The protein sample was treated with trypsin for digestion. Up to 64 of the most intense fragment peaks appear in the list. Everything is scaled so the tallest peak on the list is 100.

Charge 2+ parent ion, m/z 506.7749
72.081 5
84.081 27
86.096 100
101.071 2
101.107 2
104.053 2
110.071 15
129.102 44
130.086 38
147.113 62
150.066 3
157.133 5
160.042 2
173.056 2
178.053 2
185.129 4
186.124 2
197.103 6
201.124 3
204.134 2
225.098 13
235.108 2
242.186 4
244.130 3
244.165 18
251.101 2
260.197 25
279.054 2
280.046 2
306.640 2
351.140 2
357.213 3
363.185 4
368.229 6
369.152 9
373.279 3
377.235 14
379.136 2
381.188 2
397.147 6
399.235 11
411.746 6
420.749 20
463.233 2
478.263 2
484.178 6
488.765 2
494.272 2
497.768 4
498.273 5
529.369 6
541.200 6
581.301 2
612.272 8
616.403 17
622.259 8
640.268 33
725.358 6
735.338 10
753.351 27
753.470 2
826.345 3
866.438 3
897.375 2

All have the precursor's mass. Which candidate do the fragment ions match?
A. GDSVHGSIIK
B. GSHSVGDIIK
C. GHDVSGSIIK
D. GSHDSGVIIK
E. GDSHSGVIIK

Candidate E: GDSHSGVIIK. Ion matches (b and y): 11 for A, 8 for B, 7 for C, 12 for D and 16 for E.

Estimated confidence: confident
Identified fragments:
- 86.096: imm L/I
- 147.113: y1
- 129.102: y1-H2O
- 130.086: y1-NH3
- 640.268: b7
- 753.351: b8
- 84.081: imm K-NH3
- 260.197: y2
- 420.749: y8++
- 616.403: y6
- 110.071: imm H
- 377.235: y7++
- 225.098: internal-SH
- 735.338: b8-H2O
- 369.152: a4
- 622.259: b7-H2O
- 612.272: a7
- 529.369: y5
- 541.200: b6
- 368.229: y7-H2O++
- 411.746: y8-H2O++
- 197.103: internal-SH-CO
- 397.147: b4
- 725.358: a8
- 484.178: b5
- 72.081: imm V
- 498.273: precursor-H2O++ M+1
- 497.768: precursor-H2O++
- 242.186: y2-H2O
- 866.438: b9
- 244.130: internal-SGV
- 357.213: internal-SGVI
- 373.279: y3
- 753.470: y7
- 379.136: b4-H2O
- 101.107: imm K
- 173.056: b2
- 478.263: y9++
- 381.188: internal-HSGV